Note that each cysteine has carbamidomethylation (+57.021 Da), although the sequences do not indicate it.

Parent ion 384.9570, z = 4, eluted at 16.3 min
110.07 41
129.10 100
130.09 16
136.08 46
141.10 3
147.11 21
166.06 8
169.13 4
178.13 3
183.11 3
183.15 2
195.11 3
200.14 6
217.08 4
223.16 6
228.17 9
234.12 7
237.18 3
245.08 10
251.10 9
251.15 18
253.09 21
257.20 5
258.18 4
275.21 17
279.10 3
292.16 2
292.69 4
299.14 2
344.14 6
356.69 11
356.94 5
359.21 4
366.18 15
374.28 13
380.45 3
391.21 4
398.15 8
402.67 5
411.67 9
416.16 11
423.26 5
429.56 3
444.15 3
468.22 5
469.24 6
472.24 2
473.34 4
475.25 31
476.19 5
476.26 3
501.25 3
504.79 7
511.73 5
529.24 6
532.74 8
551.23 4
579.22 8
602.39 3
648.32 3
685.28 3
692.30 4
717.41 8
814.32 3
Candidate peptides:
* LHDYYKDEVVKK, very strong, 99%
Formula: C71H109N17O21
Calculated mass: 1535.7984 Da
Precursor error: +0.3 ppm
Share of listed intensity explained: 84%
Bond coverage: 11 of 11
Residues whose order the peaks leave open: none
Interpreted peaks: imm. H (110.07); y1-18 (129.10); y1-17 (130.09); imm. Y (136.08); y1 (147.11); int. DE-28 (217.08); a2 (223.16); int. VK (228.17); y4^2+ (237.18); int. DE (245.08); int. DY-28 (251.10); b2 (251.15); int. HD (253.09); y2-18 (257.20); y2-17 (258.18); y2 (275.21); int. DY (279.10); int. YK (292.16); y5-18^2+ (292.69); int. DEV (344.14); y11^4+ (356.69); y11^4+ 13C (356.94); y6^2+ (359.21); b3 (366.18); y3 (374.28); precursor-18^4+ (380.45); y9^3+ (391.21); int. HDY (416.16); y7^2+ (423.26); y10^3+ (429.56); b7^2+ (468.22); int. KDEV (472.24); y4 (473.34); y11^3+ (475.25); a4 (501.25); y8^2+ (504.79); b4 (529.24); b8^2+ (532.74); int. HDYY (579.22); y5 (602.39); b5 (692.30); y6 (717.41)

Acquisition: Sample conditions: method: data-dependent acquisition. The proteins had been digested by trypsin. Fragmentation was done with HCD.